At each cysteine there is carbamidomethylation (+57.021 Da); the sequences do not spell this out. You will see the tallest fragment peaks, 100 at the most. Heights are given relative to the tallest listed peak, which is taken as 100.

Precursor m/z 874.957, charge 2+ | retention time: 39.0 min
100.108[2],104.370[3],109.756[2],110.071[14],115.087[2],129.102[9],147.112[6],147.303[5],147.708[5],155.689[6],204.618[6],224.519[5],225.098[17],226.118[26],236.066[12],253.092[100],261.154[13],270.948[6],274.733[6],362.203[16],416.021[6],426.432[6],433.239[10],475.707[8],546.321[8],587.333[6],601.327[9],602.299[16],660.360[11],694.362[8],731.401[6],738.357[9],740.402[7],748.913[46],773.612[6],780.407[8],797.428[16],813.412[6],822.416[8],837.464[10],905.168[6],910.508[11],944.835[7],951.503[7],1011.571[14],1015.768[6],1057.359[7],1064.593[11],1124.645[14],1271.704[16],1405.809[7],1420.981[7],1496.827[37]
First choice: DHPQFLTLHNLATNK [99%]
Modifications: none
Formula: C78H121N23O23
Intensity explained: 69%
Observed mass: 1747.899 Da
Peak annotations:
- 110.071: immonium H
- 129.102: y1-H2O
- 147.112: y1
- 225.098: a2
- 226.118: int PQ
- 253.092: b2
- 261.154: y2
- 362.203: y3
- 433.239: y4
- 546.321: y5
- 602.299: b10++
- 660.360: y6
- 694.362: b12++
- 738.357: b6
- 740.402: y13-NH3++
- 748.913: y13++
- 780.407: y7-NH3
- 797.428: y7
- 910.508: y8
- 1011.571: y9
- 1124.645: y10
- 1271.704: y11
- 1496.827: y13

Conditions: Sample details: run type: standard. Precursors were fragmented using HCD. The sample consists of synthetic peptides.